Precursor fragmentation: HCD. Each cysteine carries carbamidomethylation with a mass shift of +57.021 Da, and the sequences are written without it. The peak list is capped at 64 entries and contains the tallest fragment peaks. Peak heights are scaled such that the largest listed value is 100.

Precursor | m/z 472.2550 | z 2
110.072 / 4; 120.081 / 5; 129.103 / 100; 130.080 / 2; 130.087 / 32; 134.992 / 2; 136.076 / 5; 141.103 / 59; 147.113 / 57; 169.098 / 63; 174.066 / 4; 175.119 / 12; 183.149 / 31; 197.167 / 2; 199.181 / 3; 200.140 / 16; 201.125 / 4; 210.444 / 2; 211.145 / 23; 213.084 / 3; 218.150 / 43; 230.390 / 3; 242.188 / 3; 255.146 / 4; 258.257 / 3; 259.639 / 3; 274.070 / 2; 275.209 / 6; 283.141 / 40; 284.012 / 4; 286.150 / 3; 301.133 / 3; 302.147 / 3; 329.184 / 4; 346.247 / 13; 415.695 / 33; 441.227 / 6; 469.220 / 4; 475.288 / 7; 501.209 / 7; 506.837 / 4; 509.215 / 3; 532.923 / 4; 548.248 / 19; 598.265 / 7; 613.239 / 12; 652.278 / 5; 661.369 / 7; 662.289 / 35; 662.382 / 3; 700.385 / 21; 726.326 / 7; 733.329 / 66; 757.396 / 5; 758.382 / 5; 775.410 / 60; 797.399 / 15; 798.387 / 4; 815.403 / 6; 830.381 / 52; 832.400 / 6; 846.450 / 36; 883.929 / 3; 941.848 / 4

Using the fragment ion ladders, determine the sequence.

The precursor appears at m/z 472.2550 with charge 2+; its neutral mass is 942.495 Da.

Start at 19.018 (water plus a proton) and follow the y series from the C-terminus:
y1 147.113: +128.095 = K
y2 275.209: +128.096 = K
y3 346.247: +71.038 = A
y4 475.288: +129.041 = E
y5 661.369: +186.081 = W
y6 775.410: +114.041 = N
y7 846.450: +71.040 = A
From the end of the y ladder to the whole peptide (MH+): 97.05 = P

b series read N-terminus first; origin at a proton (1.007):
b2 169.098: +168.091 = a mass that would fit A + P
b3 283.141: +114.043 = N
b4 469.220: +186.079 = W
b5 598.265: +129.045 = E
b7 797.399: +199.134 = a mass that would fit A + K
From: last b ion; to: whole peptide (MH+ - H2O); difference: 128.09 = K

Calculated mass 942.492 Da; matched peptide PANWEAKK.

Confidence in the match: near certain, 99%
Explained peaks: y1-H2O (129.103), b2 (169.098), y6 (775.410), a2 (141.103), y1 (147.113), b3 (283.141), y7 (846.450), y1-NH3 (130.087), internal AK (200.140), b7 (797.399), y3 (346.247), b5 (598.265), y5 (661.369), y4 (475.288), internal ANWE (501.209), y2 (275.209), a4 (441.227), b6-NH3 (652.278), y6-H2O (757.396), y6-NH3 (758.382), a3 (255.146), b4 (469.220), internal EAK (329.184), internal NW (301.133)